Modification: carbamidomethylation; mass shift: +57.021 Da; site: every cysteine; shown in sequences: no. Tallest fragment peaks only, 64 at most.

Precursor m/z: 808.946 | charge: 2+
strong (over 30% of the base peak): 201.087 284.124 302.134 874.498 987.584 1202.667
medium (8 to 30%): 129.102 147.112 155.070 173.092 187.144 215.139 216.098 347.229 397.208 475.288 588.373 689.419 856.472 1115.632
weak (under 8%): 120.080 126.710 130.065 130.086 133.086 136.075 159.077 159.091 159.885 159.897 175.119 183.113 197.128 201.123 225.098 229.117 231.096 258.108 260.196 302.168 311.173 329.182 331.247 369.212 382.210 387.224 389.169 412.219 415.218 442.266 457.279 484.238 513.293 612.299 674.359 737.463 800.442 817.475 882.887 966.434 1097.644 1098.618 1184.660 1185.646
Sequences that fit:
1. AETLSQLGQTLQSLK [very strong, 99%]
Formula: C69H121N19O25; Share of listed intensity explained: 84%; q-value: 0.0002; From protein: Neuronal pentraxin-1 (NPTX1, Q15818); Protein positions: 127-141; Specificity: one end was not made by the enzyme
Marked peaks: 147.112 is y1+, 260.196 is y2+, 347.229 is y3+, 475.288 is y4+, 588.373 is y5+, 689.419 is y6+, 817.475 is y7+, 874.498 is y8+, 987.584 is y9+, 1115.632 is y10+, 1202.667 is y11+, 201.087 is b2+, 302.134 is b3+, 415.218 is b4+, 129.102 is y1-H2O+, 130.086 is y1-NH3+, 457.279 is y4-H2O+, 1098.618 is y10-NH3+, 1184.660 is y11-H2O+, 1185.646 is y11-NH3+, 284.124 is b3-H2O+, 397.208 is b4-H2O+, 484.238 is b5-H2O+, 612.299 is b6-H2O+, 173.092 is a2+, 387.224 is a4+, 183.113 is internal LS-H2O, 187.144 is internal TL-CO, 197.128 is internal TL-H2O, 201.123 is internal LS, 215.139 is internal TL, 216.098 is internal SQ, 231.096 is internal ET, 302.168 is internal TLS, 311.173 is internal LSQ-H2O, 329.182 is internal LSQ, 442.266 is internal LSQL

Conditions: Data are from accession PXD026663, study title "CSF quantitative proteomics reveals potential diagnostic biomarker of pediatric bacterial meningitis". Origin (species): Homo sapiens. Conditions of this sample: material: cerebrospinal fluid. Protease used: trypsin. Which instrument? Q Exactive. These are deconvoluted peaks, so an ion of higher charge, the precursor included, can appear at its 1+ m/z.